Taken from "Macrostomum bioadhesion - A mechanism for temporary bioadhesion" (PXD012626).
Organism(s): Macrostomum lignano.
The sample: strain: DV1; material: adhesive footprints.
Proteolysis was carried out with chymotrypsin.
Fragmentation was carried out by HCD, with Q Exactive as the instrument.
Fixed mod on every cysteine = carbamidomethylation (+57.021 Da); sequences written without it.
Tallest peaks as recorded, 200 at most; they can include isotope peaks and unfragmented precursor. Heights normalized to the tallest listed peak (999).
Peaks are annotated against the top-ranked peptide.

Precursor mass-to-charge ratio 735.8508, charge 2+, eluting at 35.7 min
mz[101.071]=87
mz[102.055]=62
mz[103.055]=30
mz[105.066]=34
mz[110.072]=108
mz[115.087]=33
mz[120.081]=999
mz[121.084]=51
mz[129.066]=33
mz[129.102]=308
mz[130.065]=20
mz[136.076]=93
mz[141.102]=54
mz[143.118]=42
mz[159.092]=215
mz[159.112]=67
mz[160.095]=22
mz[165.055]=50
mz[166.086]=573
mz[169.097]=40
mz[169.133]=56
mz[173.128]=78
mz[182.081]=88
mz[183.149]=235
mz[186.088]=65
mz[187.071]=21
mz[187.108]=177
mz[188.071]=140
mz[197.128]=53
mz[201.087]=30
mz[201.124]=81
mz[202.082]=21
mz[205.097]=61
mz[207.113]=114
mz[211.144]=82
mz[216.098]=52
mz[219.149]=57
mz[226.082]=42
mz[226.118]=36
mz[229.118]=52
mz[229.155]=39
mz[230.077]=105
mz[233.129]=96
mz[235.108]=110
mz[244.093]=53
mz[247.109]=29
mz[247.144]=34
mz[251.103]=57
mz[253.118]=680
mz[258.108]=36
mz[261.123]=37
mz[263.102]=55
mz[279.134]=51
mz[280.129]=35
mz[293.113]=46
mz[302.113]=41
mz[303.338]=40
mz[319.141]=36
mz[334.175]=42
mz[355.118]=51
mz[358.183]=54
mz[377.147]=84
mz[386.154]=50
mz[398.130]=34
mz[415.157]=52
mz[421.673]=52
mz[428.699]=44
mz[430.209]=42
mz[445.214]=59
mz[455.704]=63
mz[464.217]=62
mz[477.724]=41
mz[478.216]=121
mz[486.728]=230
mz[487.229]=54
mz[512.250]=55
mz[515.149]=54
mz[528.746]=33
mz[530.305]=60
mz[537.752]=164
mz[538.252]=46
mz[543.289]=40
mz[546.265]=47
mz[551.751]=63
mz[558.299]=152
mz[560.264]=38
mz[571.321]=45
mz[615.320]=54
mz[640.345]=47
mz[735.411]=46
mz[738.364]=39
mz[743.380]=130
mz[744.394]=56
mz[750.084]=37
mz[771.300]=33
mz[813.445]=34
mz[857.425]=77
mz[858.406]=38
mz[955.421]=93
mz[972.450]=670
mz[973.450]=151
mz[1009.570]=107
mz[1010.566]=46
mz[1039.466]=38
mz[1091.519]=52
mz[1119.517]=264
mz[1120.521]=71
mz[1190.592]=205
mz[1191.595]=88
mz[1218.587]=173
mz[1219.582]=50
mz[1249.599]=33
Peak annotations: 166.086 y(1) | 253.118 y(2) | 202.082 b(3) | 358.183 b(4) | 445.214 b(5) | 558.299 b(6) | 615.320 b(7) | 743.380 b(8) | 857.425 b(9) | 972.450 b(10) | 486.728 b(10)(2+) | 1119.517 b(11) | 560.264 b(11)(2+) | 1218.587 b(12) | 235.108 y(2)-18 | 334.175 y(3)-18 | 955.421 b(10)-17 | 477.724 b(10)-18(2+) | 478.216 b(10)-17(2+) | 551.751 b(11)-17(2+) | 530.305 a(6) | 1091.519 a(11) | 1190.592 a(12) | 159.112 internal VS-28 | 169.097 internal VS-18 | 173.128 internal SL-28 | 186.088 internal GQ | 187.108 internal VS | 201.124 internal SL | 219.149 internal FV-28 | 230.077 internal ND | 247.144 internal FV | 263.102 internal DF | 377.147 internal NDF | 415.157 internal GQND | 101.071 immonium Q | 120.081 immonium F | 121.084 immonium F iso1 | 487.229 b(10)(2+) iso1 | 973.450 b(10) iso1 | 1120.521 b(11) iso1 | 1191.595 a(12) iso1 | 1219.582 b(12) iso1
Proposed peptides:
1. GGSRSLGQNDFVSF - 0.99
Share of listed intensity explained: 60%
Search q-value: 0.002
Precursor neutral mass: 1469.687 Da
Cleavage: one end was not made by the enzyme
Stretches of unproven order: G1-S3